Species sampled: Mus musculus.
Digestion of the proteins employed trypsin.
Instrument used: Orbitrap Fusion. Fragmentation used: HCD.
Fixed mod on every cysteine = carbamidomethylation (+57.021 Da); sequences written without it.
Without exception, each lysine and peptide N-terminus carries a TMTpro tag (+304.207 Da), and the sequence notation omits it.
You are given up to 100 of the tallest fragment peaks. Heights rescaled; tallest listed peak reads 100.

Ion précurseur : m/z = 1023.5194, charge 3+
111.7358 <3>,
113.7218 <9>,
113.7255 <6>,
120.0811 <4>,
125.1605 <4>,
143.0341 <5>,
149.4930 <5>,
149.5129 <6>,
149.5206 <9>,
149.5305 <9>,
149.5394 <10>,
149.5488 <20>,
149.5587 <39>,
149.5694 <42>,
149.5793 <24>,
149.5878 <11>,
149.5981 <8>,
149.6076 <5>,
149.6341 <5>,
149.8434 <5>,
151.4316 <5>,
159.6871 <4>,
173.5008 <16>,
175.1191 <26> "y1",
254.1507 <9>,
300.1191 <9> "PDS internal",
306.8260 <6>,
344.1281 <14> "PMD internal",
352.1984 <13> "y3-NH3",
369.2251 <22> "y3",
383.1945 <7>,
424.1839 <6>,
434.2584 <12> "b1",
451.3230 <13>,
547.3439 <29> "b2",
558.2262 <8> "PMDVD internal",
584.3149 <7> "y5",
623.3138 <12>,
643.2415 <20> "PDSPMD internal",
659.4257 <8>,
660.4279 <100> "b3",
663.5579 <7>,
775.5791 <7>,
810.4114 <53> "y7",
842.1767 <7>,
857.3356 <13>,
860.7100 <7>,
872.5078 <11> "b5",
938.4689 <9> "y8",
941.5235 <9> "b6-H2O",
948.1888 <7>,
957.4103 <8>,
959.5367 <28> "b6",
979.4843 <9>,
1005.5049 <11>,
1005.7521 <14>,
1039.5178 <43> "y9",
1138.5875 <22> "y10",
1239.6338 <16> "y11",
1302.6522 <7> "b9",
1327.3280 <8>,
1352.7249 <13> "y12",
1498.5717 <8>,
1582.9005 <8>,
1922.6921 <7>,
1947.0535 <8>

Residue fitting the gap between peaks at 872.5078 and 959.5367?
Difference 87.0289, in line with serine (S) (residue mass 87.0320).

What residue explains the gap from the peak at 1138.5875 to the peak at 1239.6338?
Gap 101.0463: threonine (T), residue mass 101.0477.

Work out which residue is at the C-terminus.
Arginine (R)

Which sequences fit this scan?
EIIPDSPMDVDEALTVTQPESQPPR
Match probability: 99%

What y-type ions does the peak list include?
y1, y3, y5, y7, y8, y9, y10, y11 and y12.

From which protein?
Mediator of DNA damage checkpoint protein 1 (Mdc1, Q5PSV9), residues 456 to 480.